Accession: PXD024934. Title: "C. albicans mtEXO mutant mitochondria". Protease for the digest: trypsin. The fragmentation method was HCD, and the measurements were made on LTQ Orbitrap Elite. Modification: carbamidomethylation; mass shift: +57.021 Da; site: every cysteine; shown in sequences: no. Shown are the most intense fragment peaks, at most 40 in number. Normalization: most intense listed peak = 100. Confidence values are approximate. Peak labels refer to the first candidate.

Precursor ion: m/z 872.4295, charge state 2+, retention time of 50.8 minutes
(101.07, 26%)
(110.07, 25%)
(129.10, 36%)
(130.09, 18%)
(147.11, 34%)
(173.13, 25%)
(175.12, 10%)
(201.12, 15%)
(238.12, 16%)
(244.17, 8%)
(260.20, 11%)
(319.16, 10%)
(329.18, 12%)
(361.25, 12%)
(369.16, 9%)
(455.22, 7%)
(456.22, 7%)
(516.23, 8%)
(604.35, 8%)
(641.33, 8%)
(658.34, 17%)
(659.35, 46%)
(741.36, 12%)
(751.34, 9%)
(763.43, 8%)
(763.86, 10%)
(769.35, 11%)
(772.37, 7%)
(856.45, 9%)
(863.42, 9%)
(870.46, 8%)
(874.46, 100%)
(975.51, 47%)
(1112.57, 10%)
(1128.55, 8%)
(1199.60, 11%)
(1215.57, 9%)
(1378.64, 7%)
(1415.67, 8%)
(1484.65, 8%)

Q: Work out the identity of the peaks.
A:
- y1 +K, 147.11
- y2 +I, 260.20
- y3 +T, 361.25
- y7, 763.43
- y9 +PD, 975.51
- y10 +H, 1112.57
- y11 +S, 1199.60
- y13 +SE, 1415.67
- y14^2 +Q, 772.37
- b2 +SL, 201.12
- b3 +Q, 329.18
- b7, 769.35
- b14, 1484.65
- y1-H2O, 129.10
- y1-NH3, 130.09
- y14-NH3^2, 763.86
- b7-H2O, 751.34
- a2, 173.13
- a7, 741.36
- p-H2O^2, 863.42
- imm. Q, 101.07
- imm. H, 110.07

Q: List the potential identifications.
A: SLQSESHPDISSDTIK (99%)

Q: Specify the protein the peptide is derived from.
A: J-type chaperone (CAALFM_C200290WA, Q5ACW3), residues 53 to 68.

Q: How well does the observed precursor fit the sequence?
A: Compared with the calculated m/z (872.4234), the error amounts to +7.0 ppm.